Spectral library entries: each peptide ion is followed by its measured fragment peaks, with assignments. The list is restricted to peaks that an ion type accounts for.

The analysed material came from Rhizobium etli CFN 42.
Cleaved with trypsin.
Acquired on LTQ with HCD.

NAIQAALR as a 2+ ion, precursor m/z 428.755
112.087:2 = imm R-NH3
157.109:2 = y1-H2O
157.134:7 = int. AI-CO
158.093:51 = a2
169.061:2 = b2-NH3
175.119:40 = y1
185.129:4 = int. AI
186.088:36 = b2
200.103:2 = int. QA
242.151:6 = int. IQ
271.141:2 = int. QAA
271.178:5 = a3
279.673:1 = y5++
281.162:4 = b3-H2O
282.146:7 = b3-NH3
288.204:6 = y2
299.172:21 = b3
313.189:2 = int. AIQ
336.214:2 = y6++
342.215:4 = y3-NH3
359.241:16 = y3
384.225:2 = int. AIQA
413.254:2 = y4-NH3
541.311:17 = y5-NH3
558.337:100 = y5
654.395:2 = y6-NH3
671.422:65 = y6
725.432:5 = y7-NH3
742.460:6 = y7
Certainty: 0.99

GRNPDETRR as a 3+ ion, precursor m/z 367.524
112.087:5 = imm R-NH3
166.114:19 = y2++
175.119:20 = y1
197.104:16 = b2-NH3
207.633:100 = y3-H2O++
212.104:1 = int. NP
213.087:2 = int. PD
214.131:8 = b2
216.638:3 = y3++
240.146:3 = int. TR-H2O
258.157:7 = int. TR
272.154:24 = y4-H2O++
281.160:6 = y4++
300.179:6 = a3
311.147:4 = b3-NH3
314.194:1 = y2-NH3
327.131:1 = int. NPD
328.174:18 = b3
361.521:12 = precursor-H2O+++
387.200:4 = y6++
397.232:3 = a4
414.258:4 = y3-H2O
425.226:1 = b4
540.254:30 = b5
669.293:1 = b6
Certainty: 0.99